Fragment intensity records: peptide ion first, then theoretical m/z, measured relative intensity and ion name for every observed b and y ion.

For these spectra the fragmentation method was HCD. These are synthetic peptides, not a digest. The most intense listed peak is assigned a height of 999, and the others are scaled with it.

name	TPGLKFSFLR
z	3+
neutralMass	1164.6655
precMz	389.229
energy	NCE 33
# Ion m/z,Rel. Int.,ion
175.119,326,y_1
199.108,55,b_2
256.129,61,b_3
288.203,260,y_2
399.237,252,y_6++
435.271,327,y_3
484.290,424,y_8++
522.303,701,y_4
532.816,284,y_9++
669.372,999,y_5
797.467,372,y_6
910.551,81,y_7
967.572,188,y_8

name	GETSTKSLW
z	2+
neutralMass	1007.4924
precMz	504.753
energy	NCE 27
# Ion m/z,Rel. Int.,ion
187.071,789,b_2
205.097,999,y_1
288.119,170,b_3
318.181,72,y_2
361.198,9,y_6++
375.151,15,b_4
405.213,20,y_3
411.721,174,y_7++
476.199,20,b_5
533.308,141,y_4
604.294,33,b_6
634.356,347,y_5
691.326,94,b_7
721.388,441,y_6
804.410,310,b_8
822.436,652,y_7

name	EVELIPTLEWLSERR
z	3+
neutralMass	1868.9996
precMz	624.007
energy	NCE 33
# Ion m/z,Rel. Int.,ion
166.114,3,y_2++
175.119,38,y_1
229.118,48,b_2
330.693,1,y_5++
331.220,45,y_2
358.161,42,b_3
423.733,22,y_6++
460.263,2,y_3
471.245,15,b_4
488.254,6,y_7++
544.796,16,y_8++
547.295,7,y_4
584.329,2,b_5
595.320,29,y_9++
643.846,999,y_10++
660.379,6,y_5
700.388,200,y_11++
756.930,140,y_12++
821.452,212,y_13++
846.458,15,y_6
870.986,7,y_14++
975.501,5,y_7
1088.585,2,y_8
1189.632,3,y_9
1286.685,11,y_10

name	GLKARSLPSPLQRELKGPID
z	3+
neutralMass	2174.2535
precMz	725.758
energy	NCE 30
# Ion m/z,Rel. Int.,ion
134.045,59,y_1
171.113,31,b_2
247.129,47,y_2
344.182,195,y_3
363.735,41,b_7++
401.203,305,y_4
412.261,69,b_8++
455.777,137,b_9++
504.303,79,b_10++
526.346,26,b_5
528.296,21,y_9++
529.298,86,y_5
560.846,91,b_11++
613.378,17,b_6
624.875,36,b_12++
633.364,139,y_11++
642.382,43,y_6
702.925,87,b_13++
767.447,188,b_14++
771.425,25,y_7
781.949,25,y_14++
823.515,22,b_8
823.989,280,b_15++
825.465,19,y_15++
888.036,999,b_16++
910.547,131,b_9
916.547,358,b_17++
927.526,41,y_8
1055.584,39,y_9
1168.668,18,y_10
1265.721,35,y_11

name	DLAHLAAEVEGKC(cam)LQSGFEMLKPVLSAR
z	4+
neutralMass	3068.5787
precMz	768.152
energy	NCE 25
# Ion m/z,Rel. Int.,ion
175.119,82,y_1
229.118,167,b_2
300.155,58,b_3
321.700,105,y_6++
333.188,27,y_3
385.748,74,y_7++
411.211,19,b_8++
437.214,282,b_4
446.272,38,y_4
507.810,78,y_9++
525.267,21,b_10++
545.341,16,y_5
550.298,265,b_5
572.331,20,y_10++
612.655,41,y_16+++
617.825,37,b_12++
621.336,146,b_6
642.393,999,y_6
655.353,36,y_17+++
674.361,327,y_18+++
674.376,327,y_12++
685.998,15,b_19+++
692.373,105,b_7
697.840,73,b_13++
717.375,62,y_19+++
717.892,115,y_13++
750.398,257,y_20+++
754.382,94,b_14++
770.488,163,y_7
781.922,149,y_14++
793.412,68,y_21+++
817.091,130,y_22+++
818.412,94,b_15++
821.415,185,b_8
838.464,165,y_15++
840.770,444,y_23+++
861.928,47,b_16++
878.464,342,y_24+++
883.572,39,y_8
890.438,54,b_17++
918.479,297,y_16++
920.484,140,b_9
924.151,129,y_25+++
942.151,16,b_26+++
947.830,112,y_26+++
963.973,45,b_18++
982.526,22,y_17++
985.525,16,y_27+++
1011.037,85,y_18++
1028.494,161,b_19++
1049.526,138,b_10
1075.558,47,y_19++
1094.014,104,b_20++
1106.548,69,b_11
1125.093,18,y_20++
1150.556,99,b_21++
1234.643,35,b_12